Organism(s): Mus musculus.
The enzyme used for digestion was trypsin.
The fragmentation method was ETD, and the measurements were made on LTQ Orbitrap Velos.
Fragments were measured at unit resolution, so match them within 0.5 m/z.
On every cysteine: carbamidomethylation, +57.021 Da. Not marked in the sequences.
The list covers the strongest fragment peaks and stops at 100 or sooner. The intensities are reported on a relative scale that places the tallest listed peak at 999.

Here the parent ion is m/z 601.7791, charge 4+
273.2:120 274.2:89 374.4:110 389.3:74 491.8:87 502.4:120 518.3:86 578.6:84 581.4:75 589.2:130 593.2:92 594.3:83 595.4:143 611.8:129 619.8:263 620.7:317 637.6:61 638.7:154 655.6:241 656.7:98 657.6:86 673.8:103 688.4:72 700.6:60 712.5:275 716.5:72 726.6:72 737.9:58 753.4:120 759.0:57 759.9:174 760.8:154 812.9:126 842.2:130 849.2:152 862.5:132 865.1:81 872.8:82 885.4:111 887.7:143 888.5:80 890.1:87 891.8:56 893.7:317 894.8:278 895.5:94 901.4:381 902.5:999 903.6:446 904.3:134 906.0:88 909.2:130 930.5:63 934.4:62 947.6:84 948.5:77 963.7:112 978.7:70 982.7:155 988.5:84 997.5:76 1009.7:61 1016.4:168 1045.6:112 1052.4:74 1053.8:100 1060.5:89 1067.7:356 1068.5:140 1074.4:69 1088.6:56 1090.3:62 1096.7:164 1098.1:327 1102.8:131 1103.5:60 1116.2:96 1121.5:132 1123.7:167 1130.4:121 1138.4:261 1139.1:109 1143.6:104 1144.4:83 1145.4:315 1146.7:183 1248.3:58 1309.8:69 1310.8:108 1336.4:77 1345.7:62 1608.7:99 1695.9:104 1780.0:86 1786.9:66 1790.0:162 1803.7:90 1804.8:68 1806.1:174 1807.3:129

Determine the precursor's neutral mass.
M = (m/z − 1.00728) × 4 = 2403.087 Da.

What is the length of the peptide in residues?
The peptide is 23 residues long.

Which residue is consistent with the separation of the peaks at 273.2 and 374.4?
The residue matching the gap of 101.2 is threonine (T), residue mass 101.0.

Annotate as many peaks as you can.
z3+ +AAK = 273.2, z4+ +T = 374.4, z5+ +Q = 502.4, z9+ = 887.7, z13+ = 1309.8, z13++ = 655.6, z14++ +N = 712.5, z17+ +ASN = 1695.9, z22++ = 1121.5, c3+ +M[Oxidation]HS = 389.3, c9+ = 982.7, c10+ +N = 1096.7, c17++ = 909.2, c21++ = 1102.8, c22++ +A = 1138.4

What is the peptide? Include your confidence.
M[Oxidation]HSHPSASNNSYATLGQSQTAAK
Probability correct: 0.98